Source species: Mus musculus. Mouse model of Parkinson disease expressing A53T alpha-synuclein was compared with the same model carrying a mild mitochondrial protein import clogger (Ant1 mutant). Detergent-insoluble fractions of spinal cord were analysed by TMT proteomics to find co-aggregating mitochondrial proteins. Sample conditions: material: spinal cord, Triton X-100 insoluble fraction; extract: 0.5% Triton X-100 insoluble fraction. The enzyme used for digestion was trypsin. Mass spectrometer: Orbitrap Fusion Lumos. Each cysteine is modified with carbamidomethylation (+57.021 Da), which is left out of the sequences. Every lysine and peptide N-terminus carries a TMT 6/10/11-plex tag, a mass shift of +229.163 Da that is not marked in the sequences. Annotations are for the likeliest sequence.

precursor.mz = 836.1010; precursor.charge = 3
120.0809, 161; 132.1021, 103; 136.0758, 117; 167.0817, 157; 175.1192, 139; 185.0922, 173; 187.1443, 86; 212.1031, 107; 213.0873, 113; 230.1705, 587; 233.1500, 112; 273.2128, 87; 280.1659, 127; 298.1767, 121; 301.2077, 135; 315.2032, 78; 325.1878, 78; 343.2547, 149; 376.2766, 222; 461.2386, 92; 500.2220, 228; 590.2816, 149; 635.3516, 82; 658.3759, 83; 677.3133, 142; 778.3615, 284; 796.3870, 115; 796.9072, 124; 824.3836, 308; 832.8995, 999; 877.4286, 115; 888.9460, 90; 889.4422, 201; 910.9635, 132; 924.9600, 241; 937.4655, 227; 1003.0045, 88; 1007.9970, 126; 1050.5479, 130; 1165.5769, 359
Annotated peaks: 132.1021 is y1 +L; 233.1500 is y2 +T; 658.3759 is y6; 301.2077 is b1 +A; 461.2386 is b2 +C; 590.2816 is b3 +E; 677.3133 is b4 +S; 824.3836 is b5 +F; 937.4655 is b6 +L; 1050.5479 is b7 +L; 1165.5769 is b8 +D; 832.8995 is b12(2+); 889.4422 is b13(2+) +L; 924.9600 is b14(2+) +A; 1007.9970 is b16-18(2+); 273.2128 is a1; 796.3870 is a5; 167.0817 is internal PS-18; 185.0922 is internal PS; 280.1659 is internal PSL-18; 298.1767 is internal PSL; 500.2220 is internal DNRN; 120.0809 is imm F; 230.1705 is intact tag
Sequence: ACESFLLDNRNDLAPSLQTL [confident]
Mods: only the fixed ones | Chemical formula: C105[13C]4H177N28[15N]O36S | Error: +3.0 ppm | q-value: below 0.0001 | From protein: Acyl-coenzyme A thioesterase 11 (Acot11, Q8VHQ9) | Taxon: Mus musculus | Neutral mass: 2505.281 Da